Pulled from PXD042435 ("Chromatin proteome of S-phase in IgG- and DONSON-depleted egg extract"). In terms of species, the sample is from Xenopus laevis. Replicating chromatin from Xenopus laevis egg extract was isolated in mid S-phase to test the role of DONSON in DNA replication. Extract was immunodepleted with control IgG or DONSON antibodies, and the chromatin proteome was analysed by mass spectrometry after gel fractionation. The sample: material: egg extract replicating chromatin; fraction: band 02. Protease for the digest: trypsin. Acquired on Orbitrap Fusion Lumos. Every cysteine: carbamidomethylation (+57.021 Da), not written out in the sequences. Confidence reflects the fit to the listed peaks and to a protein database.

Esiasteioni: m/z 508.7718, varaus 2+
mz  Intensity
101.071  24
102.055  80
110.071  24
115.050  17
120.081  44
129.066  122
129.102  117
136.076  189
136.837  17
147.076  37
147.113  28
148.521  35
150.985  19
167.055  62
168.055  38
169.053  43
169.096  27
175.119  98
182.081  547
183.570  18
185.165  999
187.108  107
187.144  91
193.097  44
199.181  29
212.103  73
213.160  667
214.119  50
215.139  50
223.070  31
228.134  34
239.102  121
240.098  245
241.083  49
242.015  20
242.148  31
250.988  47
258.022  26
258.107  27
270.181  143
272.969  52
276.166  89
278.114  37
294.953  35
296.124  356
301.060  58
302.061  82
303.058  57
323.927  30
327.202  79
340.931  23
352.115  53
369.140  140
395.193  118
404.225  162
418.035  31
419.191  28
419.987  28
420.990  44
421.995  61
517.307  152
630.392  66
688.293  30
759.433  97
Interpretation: EQELLQTR
ID confidence: confident, 99%
Not ruled out: none
Modifications: none
Formula: C42H73N13O16
Theoretical neutral mass: 1015.5298 Da
Backbone bonds with an ion: 6 of 7
Residues the ladder does not order: E1-Q2
Annotation: 175.119 [y1], 276.166 [y2], 404.225 [y3], 517.307 [y4], 630.392 [y5], 759.433 [y6], 258.107 [b2], 240.098 [b2-H2O], 241.083 [b2-NH3], 369.140 [b3-H2O], 102.055 [a1], 101.071 [Imm-Q]